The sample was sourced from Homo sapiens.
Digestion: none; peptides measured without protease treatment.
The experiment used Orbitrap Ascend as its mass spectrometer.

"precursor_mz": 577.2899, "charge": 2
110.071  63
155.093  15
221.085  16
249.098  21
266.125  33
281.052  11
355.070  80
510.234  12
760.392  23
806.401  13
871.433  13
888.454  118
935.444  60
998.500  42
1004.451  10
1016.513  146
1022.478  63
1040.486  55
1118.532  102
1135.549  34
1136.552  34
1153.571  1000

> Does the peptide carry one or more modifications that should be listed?
Nope.

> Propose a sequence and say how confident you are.
HQQQRQESL
Match probability: 99%
Next best: none found

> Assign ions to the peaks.
mz,ion
760.392,y6
888.454,y7
1016.513,y8
266.125,b2
806.401,b6
935.444,b7
1022.478,b8
871.433,y7-NH3
998.500,y8-H2O
249.098,b2-NH3
1153.571,prec
110.071,immonium H

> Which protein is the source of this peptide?
Ena/VASP-like protein (EVL, Q9UI08), residues 145 to 153.